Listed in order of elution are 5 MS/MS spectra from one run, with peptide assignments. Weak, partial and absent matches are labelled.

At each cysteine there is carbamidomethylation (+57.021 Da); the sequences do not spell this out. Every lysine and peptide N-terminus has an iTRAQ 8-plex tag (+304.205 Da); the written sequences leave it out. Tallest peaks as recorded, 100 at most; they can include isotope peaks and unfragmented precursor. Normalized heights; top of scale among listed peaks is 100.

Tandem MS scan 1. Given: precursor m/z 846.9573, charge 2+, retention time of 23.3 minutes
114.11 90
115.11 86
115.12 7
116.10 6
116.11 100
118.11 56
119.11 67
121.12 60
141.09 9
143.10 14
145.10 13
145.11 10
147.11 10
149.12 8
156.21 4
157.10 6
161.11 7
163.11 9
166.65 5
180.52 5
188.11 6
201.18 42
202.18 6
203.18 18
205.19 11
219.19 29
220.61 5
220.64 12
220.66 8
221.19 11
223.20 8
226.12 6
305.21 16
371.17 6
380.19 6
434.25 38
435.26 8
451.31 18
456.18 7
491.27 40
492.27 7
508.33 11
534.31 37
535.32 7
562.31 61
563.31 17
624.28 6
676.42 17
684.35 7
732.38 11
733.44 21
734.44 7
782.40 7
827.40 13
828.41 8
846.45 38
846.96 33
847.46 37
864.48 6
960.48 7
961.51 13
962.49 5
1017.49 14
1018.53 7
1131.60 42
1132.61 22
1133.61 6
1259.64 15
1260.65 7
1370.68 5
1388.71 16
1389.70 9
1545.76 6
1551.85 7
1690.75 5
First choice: EGAP[+15.9949]GPMGPAGK 75%; other 25%
Peaks accounted for: tag reporter at 114.11, tag reporter at 115.11, tag reporter at 115.12, tag reporter at 116.10, tag reporter at 116.11, tag reporter at 118.11, tag reporter at 119.11, tag reporter at 121.12, whole tag at 305.21, b1 at 434.25, b1 iso1 at 435.26, y1 at 451.31, internal P[+15.9949]GPMG at 456.18, b2 at 491.27, b2 iso1 at 492.27, y2 at 508.33, a3 at 534.31, a3 iso1 at 535.32, b3 at 562.31, b3 iso1 at 563.31, y4 at 676.42, b5 at 732.38, y5 at 733.44, y5 iso1 at 734.44, parent²⁺ at 846.96, parent²⁺ iso1 at 847.46, y6 at 864.48, b8 at 1017.49, y9 at 1131.60, y9 iso1 at 1132.61, y9 iso2 at 1133.61, y11 at 1259.64, y11 iso1 at 1260.65

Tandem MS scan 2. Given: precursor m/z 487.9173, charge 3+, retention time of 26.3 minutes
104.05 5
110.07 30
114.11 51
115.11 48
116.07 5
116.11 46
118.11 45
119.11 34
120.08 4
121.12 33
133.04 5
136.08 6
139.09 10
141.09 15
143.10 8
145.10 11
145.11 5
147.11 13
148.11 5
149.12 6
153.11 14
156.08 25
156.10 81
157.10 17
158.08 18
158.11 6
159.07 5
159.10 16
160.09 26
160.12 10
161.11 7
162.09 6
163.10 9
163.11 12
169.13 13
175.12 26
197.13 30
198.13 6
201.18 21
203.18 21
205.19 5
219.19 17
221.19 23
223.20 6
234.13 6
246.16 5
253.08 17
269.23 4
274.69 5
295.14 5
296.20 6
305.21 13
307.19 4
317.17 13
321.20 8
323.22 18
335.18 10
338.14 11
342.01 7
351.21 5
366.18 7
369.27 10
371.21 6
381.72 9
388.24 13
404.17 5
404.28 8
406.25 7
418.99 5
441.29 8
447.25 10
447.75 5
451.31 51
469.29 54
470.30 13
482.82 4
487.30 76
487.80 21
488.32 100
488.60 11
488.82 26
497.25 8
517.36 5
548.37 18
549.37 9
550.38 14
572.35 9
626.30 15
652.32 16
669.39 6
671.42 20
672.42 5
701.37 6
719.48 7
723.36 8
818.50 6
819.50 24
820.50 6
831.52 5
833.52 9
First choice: TMDAIENHAR 80%; other 20%
Peaks accounted for: imm M at 104.05, imm H at 110.07, tag reporter at 114.11, tag reporter at 115.11, tag reporter at 116.11, tag reporter at 118.11, tag reporter at 119.11, tag reporter at 121.12, y1 at 175.12, y2 at 246.16, whole tag at 305.21, b1 at 406.25, y4 at 497.25, y5 at 626.30, b3 at 652.32, b4 at 723.36

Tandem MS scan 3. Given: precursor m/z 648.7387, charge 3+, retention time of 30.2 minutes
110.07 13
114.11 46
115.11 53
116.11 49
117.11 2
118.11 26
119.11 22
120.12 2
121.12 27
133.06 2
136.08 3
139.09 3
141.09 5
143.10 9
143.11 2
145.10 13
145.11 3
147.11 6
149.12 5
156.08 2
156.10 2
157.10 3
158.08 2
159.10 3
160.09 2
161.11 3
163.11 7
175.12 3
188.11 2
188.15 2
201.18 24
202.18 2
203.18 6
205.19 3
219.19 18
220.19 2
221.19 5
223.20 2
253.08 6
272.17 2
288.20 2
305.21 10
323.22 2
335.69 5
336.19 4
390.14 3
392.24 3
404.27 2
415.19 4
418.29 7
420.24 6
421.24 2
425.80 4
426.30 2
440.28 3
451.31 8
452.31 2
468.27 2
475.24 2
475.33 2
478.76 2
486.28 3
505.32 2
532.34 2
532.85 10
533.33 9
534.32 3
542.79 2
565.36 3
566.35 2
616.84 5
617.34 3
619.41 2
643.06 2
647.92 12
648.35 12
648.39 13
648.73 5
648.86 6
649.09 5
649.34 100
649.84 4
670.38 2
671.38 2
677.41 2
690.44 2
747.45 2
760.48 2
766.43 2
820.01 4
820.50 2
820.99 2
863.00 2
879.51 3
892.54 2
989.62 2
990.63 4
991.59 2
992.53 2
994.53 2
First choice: IKVDISNNK as its M+1 isotope 90%
Chemical formula: C65[13C]21H151N22[15N]3O24
Share of listed intensity explained: 40%
Stretches of unproven order: S6-N7
Peaks accounted for: tag reporter at 114.11, tag reporter at 115.11, tag reporter at 116.11, tag reporter at 117.11, tag reporter at 118.11, tag reporter at 119.11, tag reporter at 120.12, tag reporter at 121.12, whole tag at 305.21, b1 at 418.29, b2²⁺ at 425.80, b2²⁺ iso1 at 426.30, y1 at 451.31, y1 iso1 at 452.31, b3²⁺ at 475.33, b4²⁺ at 532.85, y2 at 565.36, y4 at 766.43, y5 at 879.51, y6 at 994.53

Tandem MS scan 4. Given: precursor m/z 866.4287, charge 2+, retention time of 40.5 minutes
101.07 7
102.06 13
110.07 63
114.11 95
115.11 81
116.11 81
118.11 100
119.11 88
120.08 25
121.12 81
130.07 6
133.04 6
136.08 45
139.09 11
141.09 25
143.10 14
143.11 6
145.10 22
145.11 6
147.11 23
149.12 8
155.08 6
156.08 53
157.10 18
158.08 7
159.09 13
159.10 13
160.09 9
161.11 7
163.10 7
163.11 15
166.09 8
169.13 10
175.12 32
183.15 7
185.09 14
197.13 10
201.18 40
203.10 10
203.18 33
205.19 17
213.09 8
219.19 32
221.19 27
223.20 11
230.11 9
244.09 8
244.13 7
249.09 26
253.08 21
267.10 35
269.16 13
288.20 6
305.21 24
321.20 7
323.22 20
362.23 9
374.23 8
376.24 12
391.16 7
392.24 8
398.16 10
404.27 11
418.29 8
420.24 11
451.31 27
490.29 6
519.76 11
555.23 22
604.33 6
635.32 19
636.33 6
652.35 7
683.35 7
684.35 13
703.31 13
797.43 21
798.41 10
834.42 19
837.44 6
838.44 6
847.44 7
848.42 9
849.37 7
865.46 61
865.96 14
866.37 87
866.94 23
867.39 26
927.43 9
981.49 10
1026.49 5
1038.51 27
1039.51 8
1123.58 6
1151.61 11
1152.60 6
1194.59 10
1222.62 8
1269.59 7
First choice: ANNTEFGLASGVM[+15.9949]T 90%
Chemical formula: C66[13C]7H118N19[15N]O26S
Share of listed intensity explained: 36%
Stretches of unproven order: T4-E5, S10-V12, M13-T14
Peaks accounted for: y1-H2O at 102.06, tag reporter at 114.11, tag reporter at 115.11, tag reporter at 116.11, tag reporter at 118.11, tag reporter at 119.11, tag reporter at 121.12, y2-CH4SO at 203.10, y2-H2O at 249.09, y2 at 267.10, b1 at 376.24, b2 at 490.29, b3 at 604.33, b5 at 834.42, b6 at 981.49, b7 at 1038.51, b7 iso1 at 1039.51, b8 at 1151.61, b9 at 1222.62

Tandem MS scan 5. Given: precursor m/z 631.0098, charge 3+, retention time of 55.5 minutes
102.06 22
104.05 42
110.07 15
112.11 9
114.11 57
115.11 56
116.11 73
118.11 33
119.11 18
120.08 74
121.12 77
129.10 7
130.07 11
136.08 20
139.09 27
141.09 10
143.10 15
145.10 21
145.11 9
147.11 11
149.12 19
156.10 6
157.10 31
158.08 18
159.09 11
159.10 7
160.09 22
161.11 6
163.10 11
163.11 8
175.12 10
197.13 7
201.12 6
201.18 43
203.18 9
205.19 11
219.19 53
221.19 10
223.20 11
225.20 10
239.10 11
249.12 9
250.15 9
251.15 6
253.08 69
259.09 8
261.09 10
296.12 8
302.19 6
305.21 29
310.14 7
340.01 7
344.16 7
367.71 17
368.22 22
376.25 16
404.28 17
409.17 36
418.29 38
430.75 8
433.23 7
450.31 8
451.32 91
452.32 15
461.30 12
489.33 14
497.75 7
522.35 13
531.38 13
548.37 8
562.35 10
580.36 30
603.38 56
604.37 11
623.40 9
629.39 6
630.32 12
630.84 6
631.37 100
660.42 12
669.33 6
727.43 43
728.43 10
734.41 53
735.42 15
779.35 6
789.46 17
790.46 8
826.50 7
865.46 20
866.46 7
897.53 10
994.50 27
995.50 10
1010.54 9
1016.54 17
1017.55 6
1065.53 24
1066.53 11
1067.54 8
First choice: ALNMMEAVFEK 99%
Chemical formula: C70[13C]14H139N19[15N]2O23S2
Share of listed intensity explained: 43%
Stretches of unproven order: none
Peaks accounted for: imm E at 102.06, imm M at 104.05, tag reporter at 114.11, tag reporter at 115.11, tag reporter at 116.11, tag reporter at 118.11, tag reporter at 119.11, tag reporter at 121.12, b1 at 376.25, y1 at 451.32, y1 iso1 at 452.32, b2 at 489.33, y2-H2O at 562.35, y2 at 580.36, b3 at 603.38, y3 at 727.43, y3 iso1 at 728.43, b4 at 734.41, b4 iso1 at 735.42, y4 at 826.50, b5 at 865.46, b5 iso1 at 866.46, y5 at 897.53, b6 at 994.50, b6 iso1 at 995.50, b7 at 1065.53, b7 iso1 at 1066.53, b7 iso2 at 1067.54

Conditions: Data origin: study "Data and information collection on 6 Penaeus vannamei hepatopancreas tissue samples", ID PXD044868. The sample comes from Penaeus vannamei. Sample details: material: hepatopancreas; treatment: white spot syndrome virus infection; time: 12 h post infection. Proteins were subjected to digestion with trypsin. For these measurements the instrument was Q Exactive HF.